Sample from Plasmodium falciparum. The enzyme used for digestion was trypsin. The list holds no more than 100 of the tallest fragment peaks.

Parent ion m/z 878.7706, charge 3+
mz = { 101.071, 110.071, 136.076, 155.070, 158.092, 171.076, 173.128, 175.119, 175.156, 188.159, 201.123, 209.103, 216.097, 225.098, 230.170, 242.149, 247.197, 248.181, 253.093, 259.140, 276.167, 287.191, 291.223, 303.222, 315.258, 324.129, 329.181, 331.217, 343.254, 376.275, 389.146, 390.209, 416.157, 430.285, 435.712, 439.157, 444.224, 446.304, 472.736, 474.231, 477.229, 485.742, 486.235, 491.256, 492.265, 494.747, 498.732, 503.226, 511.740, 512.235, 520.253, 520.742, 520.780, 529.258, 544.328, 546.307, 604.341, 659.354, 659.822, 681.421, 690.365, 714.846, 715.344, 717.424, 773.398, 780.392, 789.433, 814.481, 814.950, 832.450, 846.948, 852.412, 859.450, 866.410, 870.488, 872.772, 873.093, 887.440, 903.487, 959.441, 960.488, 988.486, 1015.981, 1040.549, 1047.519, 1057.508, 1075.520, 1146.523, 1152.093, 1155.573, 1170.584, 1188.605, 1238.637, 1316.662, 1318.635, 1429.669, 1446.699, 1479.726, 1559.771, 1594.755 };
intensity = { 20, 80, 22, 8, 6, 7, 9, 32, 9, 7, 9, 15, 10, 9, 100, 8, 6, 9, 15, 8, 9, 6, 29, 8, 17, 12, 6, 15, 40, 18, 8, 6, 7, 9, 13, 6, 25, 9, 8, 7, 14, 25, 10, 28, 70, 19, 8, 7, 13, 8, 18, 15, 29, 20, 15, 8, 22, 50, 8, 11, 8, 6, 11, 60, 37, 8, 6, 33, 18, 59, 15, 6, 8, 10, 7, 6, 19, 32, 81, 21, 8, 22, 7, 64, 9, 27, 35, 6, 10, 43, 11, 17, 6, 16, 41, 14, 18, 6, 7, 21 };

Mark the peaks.
175.119 [y1 +R], 276.167 [y2 +T], 390.209 [y3 +N], 491.256 [y4 +T], 604.341 [y5 +I], 717.424 [y6 +L], 832.450 [y7 +D], 903.487 [y8 +A], 1040.549 [y9 +H], 520.780 [y9²⁺], 1155.573 [y10 +D], 1318.635 [y11 +Y], 659.822 [y11²⁺], 1446.699 [y12 +Q], 1559.771 [y13 +L], 780.392 [y13²⁺], 1146.523 [y20²⁺], 343.254 [b1 +(+229.16)-I], 430.285 [b2 +S], 544.328 [b3 +N], 659.354 [b4 +D], 773.398 [b5 +N], 887.440 [b6 +N], 988.486 [b7 +T], 1075.520 [b8 +S], 1188.605 [b9 +L], 1316.662 [b10 +Q], 1479.726 [b11 +Y], 1594.755 [b12 +D], 866.410 [b13²⁺ +H], 959.441 [b15²⁺ +AD], 1015.981 [b16²⁺ +L], 158.092 [y1-NH3], 259.140 [y2-NH3], 474.231 [y4-NH3], 1429.669 [y12-NH3], 714.846 [y12-H2O²⁺], 715.344 [y12-NH3²⁺], 1057.508 [b8-H2O], 1170.584 [b9-H2O], 315.258 [a1], 859.450 [a6], 960.488 [a7], 1047.519 [a8], 872.772 [prec-H2O³⁺], 873.093 [prec-NH3³⁺], 173.128 [int SL-CO], 201.123 [int SL], 209.103 [int HA], 216.097 [int NT], 225.098 [int DH-CO], 242.149 [int LQ], 253.093 [int DH], 324.129 [int DHA], 329.181 [int SLQ], 416.157 [int YDH], 439.157 [int DHAD], 101.071 [imm. Q], 110.071 [imm. H], 136.076 [imm. Y], 230.170 [cleaved tag]

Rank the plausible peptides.
(+229.16)-ISNDNNTSLQYDHADLITNTR (prob. 0.99)

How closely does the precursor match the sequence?
The m/z should be 878.7701 in theory, so the error is +0.6 ppm.

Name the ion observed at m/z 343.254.
Peak at m/z 343.254, assigned b1: the first residue (I), charge 1+.

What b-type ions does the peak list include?
b1, b2, b3, b4, b5, b6, b7, b8, b9, b10, b11, b12, b13, b15 and b16.